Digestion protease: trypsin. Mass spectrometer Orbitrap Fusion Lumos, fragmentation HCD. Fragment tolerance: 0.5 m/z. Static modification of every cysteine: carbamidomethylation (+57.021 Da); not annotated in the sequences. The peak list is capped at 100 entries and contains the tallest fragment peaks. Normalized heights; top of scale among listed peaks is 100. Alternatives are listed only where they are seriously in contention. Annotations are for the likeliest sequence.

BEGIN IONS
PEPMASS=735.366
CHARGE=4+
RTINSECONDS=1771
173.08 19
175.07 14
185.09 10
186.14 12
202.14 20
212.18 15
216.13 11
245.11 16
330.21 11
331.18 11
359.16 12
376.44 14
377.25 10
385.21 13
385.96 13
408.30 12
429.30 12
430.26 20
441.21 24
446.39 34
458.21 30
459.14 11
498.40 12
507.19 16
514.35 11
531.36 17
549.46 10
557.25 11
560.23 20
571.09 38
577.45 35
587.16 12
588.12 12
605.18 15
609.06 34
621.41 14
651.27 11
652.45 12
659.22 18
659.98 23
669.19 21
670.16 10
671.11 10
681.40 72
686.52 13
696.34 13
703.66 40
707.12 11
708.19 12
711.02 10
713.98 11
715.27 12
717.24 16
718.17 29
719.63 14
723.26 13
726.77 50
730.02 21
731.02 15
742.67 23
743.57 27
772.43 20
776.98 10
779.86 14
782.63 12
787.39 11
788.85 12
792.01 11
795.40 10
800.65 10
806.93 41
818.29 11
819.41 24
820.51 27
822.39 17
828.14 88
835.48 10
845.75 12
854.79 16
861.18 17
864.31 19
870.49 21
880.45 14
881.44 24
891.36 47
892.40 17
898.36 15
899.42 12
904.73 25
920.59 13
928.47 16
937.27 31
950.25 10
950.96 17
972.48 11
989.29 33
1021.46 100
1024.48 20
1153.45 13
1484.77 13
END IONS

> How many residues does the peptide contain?
26 residues in total.

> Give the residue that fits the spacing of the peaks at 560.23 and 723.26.
The gap is 163.03, which matches tyrosine (Y), residue mass 163.06.

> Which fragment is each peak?
y(5) (560.23), y(6) (723.26), y(8)++ (446.39), y(13) (1484.77), y(14)++ (806.93), y(16)++ (937.27), y(17)++ (972.48), y(18)++ (1021.46), y(18)+++ (681.40), y(22)+++ (828.14), b(2) (245.11), b(3) (359.16), b(4) (458.21), b(6) (669.19), b(8) (898.36), b(18)++ (1024.48), b(6)-H2O (651.27), b(4)-NH3 or y(4)-H2O (441.21), y(15)++ or b(8)-H2O (880.45), y(8) or b(16)++ (891.36), b(6) 13C (670.16)

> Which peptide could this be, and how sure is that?
M(+15.99)PNVPNTQPAIM(+15.99)KPTEEHPAYTQIAK
P(correct): 99%
Competing matches: none

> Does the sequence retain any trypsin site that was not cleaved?
Missed sites: 0.

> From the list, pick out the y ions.
y5, y6, y8, y13, y14, y16, y17, y18 and y22.